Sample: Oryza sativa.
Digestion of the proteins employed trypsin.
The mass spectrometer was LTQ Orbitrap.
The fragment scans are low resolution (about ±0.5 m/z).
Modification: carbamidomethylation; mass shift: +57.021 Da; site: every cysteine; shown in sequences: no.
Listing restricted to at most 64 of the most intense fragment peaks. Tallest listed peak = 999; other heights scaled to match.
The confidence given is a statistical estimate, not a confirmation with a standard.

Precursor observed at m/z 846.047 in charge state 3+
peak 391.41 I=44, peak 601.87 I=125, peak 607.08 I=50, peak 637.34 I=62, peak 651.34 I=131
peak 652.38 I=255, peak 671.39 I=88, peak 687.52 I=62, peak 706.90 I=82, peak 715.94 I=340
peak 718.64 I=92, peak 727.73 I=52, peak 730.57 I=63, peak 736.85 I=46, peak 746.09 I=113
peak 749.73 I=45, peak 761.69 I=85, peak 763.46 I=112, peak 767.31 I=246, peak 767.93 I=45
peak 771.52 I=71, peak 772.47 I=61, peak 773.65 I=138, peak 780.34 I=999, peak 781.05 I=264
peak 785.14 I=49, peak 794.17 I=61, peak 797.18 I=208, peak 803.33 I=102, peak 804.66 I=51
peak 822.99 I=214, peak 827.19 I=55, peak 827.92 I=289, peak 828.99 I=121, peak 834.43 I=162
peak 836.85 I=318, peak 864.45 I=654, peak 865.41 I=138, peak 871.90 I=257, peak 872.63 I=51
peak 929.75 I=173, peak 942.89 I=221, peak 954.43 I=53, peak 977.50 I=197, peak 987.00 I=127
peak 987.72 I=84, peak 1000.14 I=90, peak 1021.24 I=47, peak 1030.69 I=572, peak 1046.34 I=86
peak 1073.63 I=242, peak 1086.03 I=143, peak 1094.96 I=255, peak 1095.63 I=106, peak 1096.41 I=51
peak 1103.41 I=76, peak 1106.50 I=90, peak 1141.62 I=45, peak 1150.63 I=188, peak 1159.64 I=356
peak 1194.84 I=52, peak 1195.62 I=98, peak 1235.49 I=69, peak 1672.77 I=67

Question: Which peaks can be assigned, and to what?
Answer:
391.41	y3 +PFK
652.38	y5 +NF
767.31	y6 +D
864.45	y7 +P
977.50	y8 +I
1106.50	y9 +E
1235.49	y10 +E
746.09	y12²⁺ +RV
803.33	y13²⁺ +D
871.90	y14²⁺ +H
929.75	y15²⁺ +D
987.00	y16²⁺ +D
1030.69	y17²⁺ +S
687.52	y17³⁺
1094.96	y18²⁺ +E
730.57	y18³⁺
1159.64	y19²⁺ +E
773.65	y19³⁺
797.18	y20³⁺ +A
794.17	b7
1046.34	b9 +HD
601.87	b10²⁺ +R
715.94	b12²⁺ +VE
780.34	b13²⁺ +E
1672.77	b14 +I
836.85	b14²⁺
942.89	b16²⁺ +PD
1000.14	b17²⁺ +N
1073.63	b18²⁺ +F
736.85	y12-H2O²⁺
1086.03	y18-H2O²⁺
1150.63	y19-H2O²⁺
706.90	b12-H2O²⁺
771.52	b13-H2O²⁺
827.92	b14-H2O²⁺
651.34	b11²⁺ or a6
865.41	y7 M+1

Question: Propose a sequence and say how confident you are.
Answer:
  FAEESDDHDRVEEIPDNFPFK (0.99)